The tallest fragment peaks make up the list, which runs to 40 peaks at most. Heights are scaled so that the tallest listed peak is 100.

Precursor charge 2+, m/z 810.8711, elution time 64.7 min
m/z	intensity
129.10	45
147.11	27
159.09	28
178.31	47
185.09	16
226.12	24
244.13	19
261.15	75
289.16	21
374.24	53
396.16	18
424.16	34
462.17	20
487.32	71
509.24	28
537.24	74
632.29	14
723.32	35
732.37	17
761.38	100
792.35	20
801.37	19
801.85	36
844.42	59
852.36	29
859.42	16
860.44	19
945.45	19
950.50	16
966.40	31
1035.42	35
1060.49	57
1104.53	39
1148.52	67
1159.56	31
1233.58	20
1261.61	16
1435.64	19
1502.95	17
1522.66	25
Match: AGWM[Oxidation]VDTPGEWVEK (good)
PTMs: oxidation on M4; Formula: C73H105N17O23S; Theoretical neutral mass: 1619.7290 Da; Explained intensity: 21%; Cleavages seen: 5 of 13; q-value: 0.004; From protein: Polynucleotide 5'-hydroxyl-kinase GRC3 (CLP1, A0A0K3CKY7); Neutral mass: 1619.728 Da
Fragment ions:
129.10	45	y1-H2O
147.11	27	y1
159.09	28	immonium W
178.31	47	?
185.09	16	?
226.12	24	?
244.13	19	?
261.15	75	?
289.16	21	?
374.24	53	?
396.16	18	?
424.16	34	?
462.17	20	b4
487.32	71	?
509.24	28	?
537.24	74	?
632.29	14	?
723.32	35	?
732.37	17	?
761.38	100	?
792.35	20	?
801.37	19	?
801.85	36	?
844.42	59	y7
852.36	29	?
859.42	16	?
860.44	19	?
945.45	19	y8
950.50	16	?
966.40	31	?
1035.42	35	?
1060.49	57	y9
1104.53	39	?
1148.52	67	?
1159.56	31	y10
1233.58	20	?
1261.61	16	?
1435.64	19	?
1502.95	17	?
1522.66	25	?

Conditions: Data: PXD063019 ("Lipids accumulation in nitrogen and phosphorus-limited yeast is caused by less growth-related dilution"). Organisms in this study: Yarrowia lipolytica and Rhodotorula toruloides. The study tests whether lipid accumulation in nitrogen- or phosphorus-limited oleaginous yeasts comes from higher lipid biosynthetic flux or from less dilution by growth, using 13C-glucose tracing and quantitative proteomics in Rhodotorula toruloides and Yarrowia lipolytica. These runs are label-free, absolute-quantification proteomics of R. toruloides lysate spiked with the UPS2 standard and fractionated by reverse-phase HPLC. The sample was digested using trypsin. For these spectra the fragmentation method was HCD.